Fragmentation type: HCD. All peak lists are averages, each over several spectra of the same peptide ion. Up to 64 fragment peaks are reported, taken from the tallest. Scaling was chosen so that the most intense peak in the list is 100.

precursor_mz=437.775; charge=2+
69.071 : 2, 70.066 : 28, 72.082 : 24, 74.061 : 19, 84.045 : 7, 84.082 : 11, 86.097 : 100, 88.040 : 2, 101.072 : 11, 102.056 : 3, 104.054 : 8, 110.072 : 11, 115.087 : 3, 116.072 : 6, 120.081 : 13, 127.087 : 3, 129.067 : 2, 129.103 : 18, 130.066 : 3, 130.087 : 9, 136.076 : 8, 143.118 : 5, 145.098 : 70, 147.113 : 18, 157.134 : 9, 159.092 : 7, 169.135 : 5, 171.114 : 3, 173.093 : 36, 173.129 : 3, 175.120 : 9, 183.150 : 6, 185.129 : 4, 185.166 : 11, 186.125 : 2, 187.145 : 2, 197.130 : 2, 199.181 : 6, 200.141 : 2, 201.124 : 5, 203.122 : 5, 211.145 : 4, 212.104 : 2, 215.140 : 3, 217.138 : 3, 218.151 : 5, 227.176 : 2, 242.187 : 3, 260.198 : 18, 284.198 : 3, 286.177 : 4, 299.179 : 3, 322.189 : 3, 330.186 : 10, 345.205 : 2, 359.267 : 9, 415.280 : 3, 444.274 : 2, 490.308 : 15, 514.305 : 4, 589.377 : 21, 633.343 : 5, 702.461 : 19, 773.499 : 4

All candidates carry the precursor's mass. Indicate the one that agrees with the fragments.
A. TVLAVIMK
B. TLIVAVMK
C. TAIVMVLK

Which one? C, TAIVMVLK. Counting the matched b and y ions gives 4 for A, 3 for B and 9 for C.

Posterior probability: 0.99
Ions assigned: 72.082 imm. V | 74.061 a1 | 84.082 imm. K-NH3 | 86.097 imm. L/I | 104.054 imm. M | 129.103 y1-H2O | 130.087 y1-NH3 | 145.098 a2 | 147.113 y1 | 157.134 int. AI-CO | 173.093 b2 | 185.129 int. AI | 242.187 y2-H2O | 260.198 y2 | 284.198 int. AIV | 286.177 b3 | 330.186 int. VMV | 359.267 y3 | 490.308 y4 | 589.377 y5 | 702.461 y6 | 773.499 y7